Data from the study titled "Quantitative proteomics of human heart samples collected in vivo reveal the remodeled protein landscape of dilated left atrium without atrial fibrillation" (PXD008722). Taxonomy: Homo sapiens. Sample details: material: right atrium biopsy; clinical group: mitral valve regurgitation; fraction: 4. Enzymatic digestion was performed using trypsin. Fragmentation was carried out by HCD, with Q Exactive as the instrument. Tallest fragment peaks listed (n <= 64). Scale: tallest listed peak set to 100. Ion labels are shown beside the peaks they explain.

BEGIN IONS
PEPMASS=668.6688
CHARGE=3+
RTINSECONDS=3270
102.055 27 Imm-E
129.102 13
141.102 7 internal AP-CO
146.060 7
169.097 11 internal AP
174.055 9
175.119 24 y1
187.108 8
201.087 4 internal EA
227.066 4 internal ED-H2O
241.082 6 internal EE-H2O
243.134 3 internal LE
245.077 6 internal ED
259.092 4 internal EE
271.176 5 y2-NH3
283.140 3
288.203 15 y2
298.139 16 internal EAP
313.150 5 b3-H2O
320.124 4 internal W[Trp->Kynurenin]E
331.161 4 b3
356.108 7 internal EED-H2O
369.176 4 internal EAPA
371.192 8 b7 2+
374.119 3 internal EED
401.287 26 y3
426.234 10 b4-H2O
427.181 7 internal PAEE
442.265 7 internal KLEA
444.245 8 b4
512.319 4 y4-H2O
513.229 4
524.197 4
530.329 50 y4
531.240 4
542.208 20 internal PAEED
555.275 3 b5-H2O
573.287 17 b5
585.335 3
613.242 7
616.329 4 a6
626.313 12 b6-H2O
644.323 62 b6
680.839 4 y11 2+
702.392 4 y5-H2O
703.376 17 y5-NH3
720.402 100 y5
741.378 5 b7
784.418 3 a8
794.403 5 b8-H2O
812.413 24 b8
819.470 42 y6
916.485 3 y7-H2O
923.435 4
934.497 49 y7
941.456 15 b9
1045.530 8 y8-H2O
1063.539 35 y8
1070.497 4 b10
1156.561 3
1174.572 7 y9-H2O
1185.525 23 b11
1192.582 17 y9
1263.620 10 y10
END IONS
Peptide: DSKLEAPAEEDVW[Trp->Kynurenin]EILR - high, 90%
Monoisotopic mass: 2002.9848 Da; Error: -0.1 ppm; Share of listed intensity explained: 92%; Bonds covered: 14 of 16; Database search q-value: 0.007; Organism: Homo sapiens; Observed mass: 2002.985 Da